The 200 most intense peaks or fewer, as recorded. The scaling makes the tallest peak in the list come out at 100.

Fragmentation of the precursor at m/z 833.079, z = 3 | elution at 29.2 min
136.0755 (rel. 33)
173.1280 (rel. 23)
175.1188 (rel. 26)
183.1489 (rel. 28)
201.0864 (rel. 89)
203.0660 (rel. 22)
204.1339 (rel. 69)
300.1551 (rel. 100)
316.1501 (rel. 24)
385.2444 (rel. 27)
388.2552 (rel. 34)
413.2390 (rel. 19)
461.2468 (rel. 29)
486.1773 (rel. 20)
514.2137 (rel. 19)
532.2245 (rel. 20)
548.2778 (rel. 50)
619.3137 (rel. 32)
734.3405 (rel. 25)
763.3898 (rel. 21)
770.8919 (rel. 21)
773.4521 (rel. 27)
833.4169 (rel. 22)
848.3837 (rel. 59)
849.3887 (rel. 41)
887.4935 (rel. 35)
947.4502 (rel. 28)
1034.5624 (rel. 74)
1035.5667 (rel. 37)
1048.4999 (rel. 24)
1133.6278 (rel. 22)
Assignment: AEVIYPISFGGSVETVNDASGTQR
ID confidence: fairly confident, 90%
Modified residues: none | Calculated mass: 2496.2132 Da | Explained intensity: 55% | Neutral mass: 2496.215 Da | Residues the ladder does not order: A1-E2, Y5-E14, G21-Q23
Interpreted peaks:
m/z 136.0755: Imm-Y
m/z 175.1188: y1
m/z 201.0864: b2
m/z 300.1551: b3
m/z 316.1501: internal-SVE
m/z 385.2444: a4
m/z 413.2390: b4
m/z 461.2468: y4
m/z 548.2778: y5
m/z 619.3137: y6
m/z 734.3405: y7
m/z 848.3837: y8
m/z 849.3887: y8 M+1
m/z 947.4502: y9
m/z 1048.4999: y10

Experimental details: Experimental condition: material: biological traces on historical clothing; extract: SDS-PAGE single band, trypsin digest. Protease used: trypsin. Spectra from Orbitrap Astral.